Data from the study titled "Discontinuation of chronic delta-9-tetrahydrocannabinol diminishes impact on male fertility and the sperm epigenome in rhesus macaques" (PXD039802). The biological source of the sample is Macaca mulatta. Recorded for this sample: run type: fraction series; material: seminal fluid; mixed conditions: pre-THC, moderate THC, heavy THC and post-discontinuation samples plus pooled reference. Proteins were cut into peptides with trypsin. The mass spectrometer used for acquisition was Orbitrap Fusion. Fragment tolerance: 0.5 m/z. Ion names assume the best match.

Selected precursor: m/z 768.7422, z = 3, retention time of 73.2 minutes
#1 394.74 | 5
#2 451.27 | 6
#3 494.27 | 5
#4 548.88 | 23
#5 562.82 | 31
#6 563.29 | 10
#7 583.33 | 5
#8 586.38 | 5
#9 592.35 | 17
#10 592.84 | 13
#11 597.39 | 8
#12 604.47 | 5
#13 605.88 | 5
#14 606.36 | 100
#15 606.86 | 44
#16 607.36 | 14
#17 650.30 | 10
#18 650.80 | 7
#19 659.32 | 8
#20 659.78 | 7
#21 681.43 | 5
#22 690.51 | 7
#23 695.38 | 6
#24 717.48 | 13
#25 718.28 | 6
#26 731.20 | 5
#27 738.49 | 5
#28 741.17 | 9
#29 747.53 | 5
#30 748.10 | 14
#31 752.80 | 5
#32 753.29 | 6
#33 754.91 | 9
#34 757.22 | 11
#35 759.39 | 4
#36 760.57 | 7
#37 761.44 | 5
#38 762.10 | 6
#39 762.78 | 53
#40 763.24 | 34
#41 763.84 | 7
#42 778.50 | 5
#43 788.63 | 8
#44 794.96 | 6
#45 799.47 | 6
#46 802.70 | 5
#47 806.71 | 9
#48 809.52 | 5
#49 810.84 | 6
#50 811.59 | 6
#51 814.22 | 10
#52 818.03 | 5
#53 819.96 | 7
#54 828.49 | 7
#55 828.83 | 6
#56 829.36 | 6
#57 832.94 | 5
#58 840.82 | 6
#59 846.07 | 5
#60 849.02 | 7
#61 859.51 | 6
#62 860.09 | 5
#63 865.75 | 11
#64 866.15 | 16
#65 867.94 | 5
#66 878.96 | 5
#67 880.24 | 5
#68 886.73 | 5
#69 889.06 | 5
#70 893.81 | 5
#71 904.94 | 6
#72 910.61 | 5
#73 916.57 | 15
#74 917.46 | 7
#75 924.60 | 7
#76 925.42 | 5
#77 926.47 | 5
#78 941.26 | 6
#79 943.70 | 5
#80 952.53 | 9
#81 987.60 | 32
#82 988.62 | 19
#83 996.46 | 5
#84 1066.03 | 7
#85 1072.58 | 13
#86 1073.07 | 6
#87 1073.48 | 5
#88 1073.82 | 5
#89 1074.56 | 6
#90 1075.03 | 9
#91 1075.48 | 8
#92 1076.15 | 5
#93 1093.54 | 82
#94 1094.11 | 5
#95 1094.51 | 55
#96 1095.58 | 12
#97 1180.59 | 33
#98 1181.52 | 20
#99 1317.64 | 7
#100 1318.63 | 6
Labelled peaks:
m/z 996.46: y8
m/z 1093.54: y9 +P
m/z 1180.59: y10 +S
m/z 1317.64: y11 +H
m/z 659.32: y11 2+
m/z 604.47: b3 +[TMTpro]-VLS
m/z 717.48: b4 +I
m/z 788.63: b5 +A
m/z 916.57: b6 +Q
m/z 987.60: b7 +A
m/z 562.82: b8 2+ +H
m/z 606.36: b9 2+ +S
m/z 1075.48: y9-H2O
m/z 650.30: y11-H2O 2+
m/z 586.38: b3-H2O
m/z 754.91: b12-H2O 2+
m/z 762.78: parent-H2O 3+
m/z 718.28: b4 iso1
m/z 917.46: b6 iso1
m/z 988.62: b7 iso1
m/z 1181.52: y10 iso1
m/z 1318.63: y11 iso1
Putative peptide: [TMTpro]-VLSIAQAHSPAFSC[Carbamidomethyl]EQVR (0.99)
Calculated mass: 2303.2017 Da; Precursor error: +1.3 ppm; Backbone bonds with an ion: 8 of 17; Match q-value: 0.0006; Order not fixed by the main ion series: V1-S3, A11-R18